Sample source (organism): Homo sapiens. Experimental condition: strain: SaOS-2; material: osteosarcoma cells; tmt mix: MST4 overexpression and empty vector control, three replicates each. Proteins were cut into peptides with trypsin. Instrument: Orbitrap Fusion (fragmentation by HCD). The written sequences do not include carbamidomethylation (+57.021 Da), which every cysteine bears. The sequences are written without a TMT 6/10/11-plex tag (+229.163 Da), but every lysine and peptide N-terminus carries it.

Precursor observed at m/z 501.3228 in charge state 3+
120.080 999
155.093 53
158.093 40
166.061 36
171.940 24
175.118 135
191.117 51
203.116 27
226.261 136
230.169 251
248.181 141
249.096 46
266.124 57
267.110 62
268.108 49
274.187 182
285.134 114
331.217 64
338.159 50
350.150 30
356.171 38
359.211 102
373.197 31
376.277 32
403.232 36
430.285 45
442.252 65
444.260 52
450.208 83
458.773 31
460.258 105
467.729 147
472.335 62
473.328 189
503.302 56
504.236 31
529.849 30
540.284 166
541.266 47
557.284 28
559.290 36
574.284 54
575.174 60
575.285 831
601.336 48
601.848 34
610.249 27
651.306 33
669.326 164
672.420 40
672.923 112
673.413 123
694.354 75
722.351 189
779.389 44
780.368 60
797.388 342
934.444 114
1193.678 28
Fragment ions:
intact tag 230.169
y2 473.328
y4(2+) 472.335
b2 444.260
b3 559.290
y1 376.277
b4(2+) 458.773
y5(2+) 529.849
Call: VDDKIPK (0.90)
Mods: only the fixed ones; Chemical formula: C60[13C]12H123N12[15N]3O18; Monoisotopic mass: 1500.9484 Da; Error: -1.2 ppm; Backbone bonds with an ion: 5 of 6; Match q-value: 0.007; Protein: ATPase family gene 2 protein homolog A (AFG2A, Q8NB90); Location: 55-61; Order not shown by the fragments: V1-D2